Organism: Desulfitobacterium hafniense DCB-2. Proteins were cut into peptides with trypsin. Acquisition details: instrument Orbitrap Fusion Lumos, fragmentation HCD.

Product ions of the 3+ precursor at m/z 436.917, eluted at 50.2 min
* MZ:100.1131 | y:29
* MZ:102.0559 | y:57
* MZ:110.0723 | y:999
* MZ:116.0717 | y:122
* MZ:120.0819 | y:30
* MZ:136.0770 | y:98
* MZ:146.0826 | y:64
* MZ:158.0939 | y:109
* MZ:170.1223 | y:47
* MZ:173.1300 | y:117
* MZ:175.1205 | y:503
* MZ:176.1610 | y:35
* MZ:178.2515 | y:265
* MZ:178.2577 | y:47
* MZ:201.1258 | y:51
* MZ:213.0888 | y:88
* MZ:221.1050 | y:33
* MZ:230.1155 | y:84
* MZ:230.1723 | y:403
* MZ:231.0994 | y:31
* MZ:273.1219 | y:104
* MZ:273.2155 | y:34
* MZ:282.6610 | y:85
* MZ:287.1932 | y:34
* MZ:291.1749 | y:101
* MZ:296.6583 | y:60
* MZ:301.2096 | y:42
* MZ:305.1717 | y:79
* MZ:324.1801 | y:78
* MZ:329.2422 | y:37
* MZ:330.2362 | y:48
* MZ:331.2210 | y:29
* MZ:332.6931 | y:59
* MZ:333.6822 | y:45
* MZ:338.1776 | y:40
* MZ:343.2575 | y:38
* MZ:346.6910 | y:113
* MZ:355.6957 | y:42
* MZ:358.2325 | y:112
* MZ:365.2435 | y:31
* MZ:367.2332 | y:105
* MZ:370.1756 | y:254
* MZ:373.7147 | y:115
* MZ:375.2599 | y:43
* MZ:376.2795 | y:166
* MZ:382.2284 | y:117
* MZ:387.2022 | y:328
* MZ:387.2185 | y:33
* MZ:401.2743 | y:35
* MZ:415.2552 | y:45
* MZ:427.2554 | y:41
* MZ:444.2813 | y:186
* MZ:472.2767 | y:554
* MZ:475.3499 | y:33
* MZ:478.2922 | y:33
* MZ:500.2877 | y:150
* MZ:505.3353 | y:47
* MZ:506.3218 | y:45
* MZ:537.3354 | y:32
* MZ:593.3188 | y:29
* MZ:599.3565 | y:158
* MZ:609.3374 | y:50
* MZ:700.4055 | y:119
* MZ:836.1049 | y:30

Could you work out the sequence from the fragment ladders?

Precursor m/z 436.917, charge 3+, neutral mass 1307.729 Da.

y ions read from the C-terminal end; the starting point is water plus a proton (19.018):
y1 175.1205: +156.1027 = R
y3 387.2022: +212.0817 = a gap (could be D + P, in either order)
y4 500.2877: +113.0855 = L/I
y5 599.3565: +99.0688 = V
y6 700.4055: +101.0490 = T
The last y ion falls 608.33 short of MH+, which corresponds to a stretch that the mass alone does not identify

Series: b; read from: N-terminus; start: a proton (1.007):
b1 287.1932: +286.1859 = G with the terminal +229.16
b2 358.2325: +71.0393 = A
b3 472.2767: +114.0442 = N
b4 609.3374: +137.0607 = H

Sequence with mass gaps: (+229.16)-GANHTVL<gap 212.0817>R. L is written for L/I.

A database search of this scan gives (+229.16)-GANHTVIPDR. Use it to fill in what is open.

212.0817 = PD (calculated 212.080)
Total: 1307.715 Da calculated, 1307.729 Da from the precursor.

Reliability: high
Labelled peaks: Imm-H at 110.07, y1-17 at 158.09, int. TV-28 at 173.13, y1 at 175.12, int. TV at 201.13, int. PD at 213.09, whole tag at 230.17, y2-17 at 273.12, b1 at 287.19, y5-18(2+) at 291.17, b4-17(2+) at 296.66, b4(2+) at 305.17, a2 at 330.24, b5-18(2+) at 346.69, b5(2+) at 355.70, b2 at 358.23, y3-17 at 370.18, y3 at 387.20, a3 at 444.28, b3 at 472.28, y4 at 500.29, y5 at 599.36, b4 at 609.34, y6 at 700.41